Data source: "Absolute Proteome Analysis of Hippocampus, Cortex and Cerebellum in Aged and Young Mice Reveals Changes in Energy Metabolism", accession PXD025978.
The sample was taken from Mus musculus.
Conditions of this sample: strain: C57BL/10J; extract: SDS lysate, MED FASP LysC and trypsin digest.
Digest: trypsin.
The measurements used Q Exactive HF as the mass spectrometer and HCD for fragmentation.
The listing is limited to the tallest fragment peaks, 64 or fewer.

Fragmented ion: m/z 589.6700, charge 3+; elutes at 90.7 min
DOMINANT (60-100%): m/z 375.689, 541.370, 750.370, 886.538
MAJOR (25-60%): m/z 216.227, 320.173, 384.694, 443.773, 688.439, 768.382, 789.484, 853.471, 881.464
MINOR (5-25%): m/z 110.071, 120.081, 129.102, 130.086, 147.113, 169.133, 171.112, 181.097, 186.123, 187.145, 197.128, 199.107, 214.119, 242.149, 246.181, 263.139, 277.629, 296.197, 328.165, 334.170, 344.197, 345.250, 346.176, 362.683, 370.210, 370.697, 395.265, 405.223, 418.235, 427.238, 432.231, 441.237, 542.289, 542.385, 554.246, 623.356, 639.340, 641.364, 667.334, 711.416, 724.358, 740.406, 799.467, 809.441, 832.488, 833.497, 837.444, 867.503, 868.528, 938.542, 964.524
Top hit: HREMLTLPTFPVVVK
P(correct): 99%
Alternatives: none in contention
Calculated mass: 1765.9913 Da; Precursor mass error: -1.8 ppm; Intensity explained: 77%; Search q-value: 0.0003; Source protein: Synapsin-2 (Syn2, Q64332); Residues: 256-270; Species: Mus musculus; Precursor neutral mass: 1765.988 Da; Order taken from the database: H1-M4, P11-V12
Fragment matches: imm H (110.071), imm F (120.081), y1-H2O (129.102), y1-NH3 (130.086), y1 (147.113), int. PV-CO (169.133), int. PT-CO (171.112), int. PT-H2O (181.097), int. PV (197.128), int. PT (199.107), y2 (246.181), b4++ (277.629), int. PVV (296.197), int. PTF-H2O (328.165), b5++ (334.170), int. FPV (344.197), y3 (345.250), int. PTF (346.176), b6-H2O++ (375.689), b6++ (384.694), int. PVVV (395.265), b7-H2O++ (432.231), b7++ (441.237), y8++ (443.773), y5 (541.370), b4 (554.246), a5 (639.340), int. PTFPVV (641.364), b5 (667.334), y6 (688.439), b6-H2O (750.370), b6 (768.382), y7 (789.484), a7 (853.471), y8-H2O (868.528), b7 (881.464), y8 (886.538)